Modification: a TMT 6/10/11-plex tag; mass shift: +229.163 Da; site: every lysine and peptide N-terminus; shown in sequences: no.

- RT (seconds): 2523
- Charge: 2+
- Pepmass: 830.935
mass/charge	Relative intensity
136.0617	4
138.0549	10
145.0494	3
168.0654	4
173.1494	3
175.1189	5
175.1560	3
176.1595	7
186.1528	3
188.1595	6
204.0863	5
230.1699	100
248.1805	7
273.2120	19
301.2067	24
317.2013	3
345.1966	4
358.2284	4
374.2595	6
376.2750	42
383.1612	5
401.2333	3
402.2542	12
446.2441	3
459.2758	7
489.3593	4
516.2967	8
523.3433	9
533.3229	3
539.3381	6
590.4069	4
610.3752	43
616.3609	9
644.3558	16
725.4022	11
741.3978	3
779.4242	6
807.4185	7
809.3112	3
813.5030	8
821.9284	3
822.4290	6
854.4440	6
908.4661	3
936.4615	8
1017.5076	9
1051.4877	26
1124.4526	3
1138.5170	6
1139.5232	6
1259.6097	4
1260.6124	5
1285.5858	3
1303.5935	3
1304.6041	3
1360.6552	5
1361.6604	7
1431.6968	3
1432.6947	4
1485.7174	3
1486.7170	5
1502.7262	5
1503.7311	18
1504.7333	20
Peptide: ATGGQYEDSFK, near certain
PTMs: only the fixed ones; Elemental formula: C68[13C]8H115N15[15N]2O24; Matched intensity: 70%; Bonds covered: 10 of 10; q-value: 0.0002; Species: Drosophila melanogaster; Neutral mass: 1659.855 Da; Order not fixed by the main ion series: none
Annotation:
ion	m/z
whole tag	230.1699
a1	273.2120
b1	301.2067
a2	374.2595
y1	376.2750
b2	402.2542
b3	459.2758
b4	516.2967
y2	523.3433
y3	610.3752
a5	616.3609
b5	644.3558
y4	725.4022
a6	779.4242
b6	807.4185
p-18^2	821.9284
p-18^2 13C	822.4290
y5	854.4440
a7	908.4661
b7	936.4615
y6	1017.5076
b8	1051.4877
b9	1138.5170
b9 13C	1139.5232
y9	1259.6097
y9 13C	1260.6124
b10	1285.5858
y10	1360.6552
y10 13C	1361.6604

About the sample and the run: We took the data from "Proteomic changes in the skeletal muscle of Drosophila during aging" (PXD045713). The sample under study is from Drosophila melanogaster. Sample conditions: run type: fraction series; strain: w1118; material: thorax (skeletal muscle), male; mixed conditions: age 1 week and 8 weeks; fraction: 9. The protease here was trypsin. Mass spectrometer: Orbitrap Fusion. Fragmentation method: HCD.